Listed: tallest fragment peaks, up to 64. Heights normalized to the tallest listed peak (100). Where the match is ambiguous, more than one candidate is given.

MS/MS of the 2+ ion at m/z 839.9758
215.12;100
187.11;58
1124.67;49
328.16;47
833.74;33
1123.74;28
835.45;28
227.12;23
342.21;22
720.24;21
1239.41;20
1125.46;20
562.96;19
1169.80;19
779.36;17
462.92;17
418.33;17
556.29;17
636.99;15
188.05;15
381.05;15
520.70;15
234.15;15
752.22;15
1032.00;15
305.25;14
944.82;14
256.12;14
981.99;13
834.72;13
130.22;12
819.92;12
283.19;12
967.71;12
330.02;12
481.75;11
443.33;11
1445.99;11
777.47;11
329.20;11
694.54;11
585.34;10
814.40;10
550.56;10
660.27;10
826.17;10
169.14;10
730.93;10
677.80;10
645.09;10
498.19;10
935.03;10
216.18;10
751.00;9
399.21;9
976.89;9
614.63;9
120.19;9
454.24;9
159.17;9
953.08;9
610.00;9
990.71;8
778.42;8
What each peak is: 234.15 y2 +SK; 305.25 y3 +A; 418.33 y4 +L; 694.54 y6 +YI; 1123.74 y10; 215.12 b2 +TL; 328.16 b3 +I; 556.29 b5 +LD; 187.11 a2; 120.19 Imm-F
Candidate sequences:
* TLILDPGQFYILASK | almost certain
Modifications: none
Calculated monoisotopic mass: 1677.9342 Da
Bonds covered: 7 of 14
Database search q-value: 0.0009
Order not fixed by the main ion series: T1-L2, L4-D5, P6-F9, Y10-I11, S14-K15

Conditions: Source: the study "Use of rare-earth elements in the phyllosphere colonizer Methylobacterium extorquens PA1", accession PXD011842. The material is from Methylorubrum extorquens PA1. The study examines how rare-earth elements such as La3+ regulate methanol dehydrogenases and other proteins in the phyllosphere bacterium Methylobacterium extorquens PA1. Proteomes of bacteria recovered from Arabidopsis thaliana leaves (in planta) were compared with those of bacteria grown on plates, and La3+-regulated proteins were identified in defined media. Experimental condition: strain: PA1; material: bacterial cells; setting: in planta (Arabidopsis thaliana phyllosphere). Proteolysis: trypsin. Instrument used: Orbitrap Fusion. Fragmentation used: HCD. Fragment masses are of low resolution, good to about 0.5 m/z.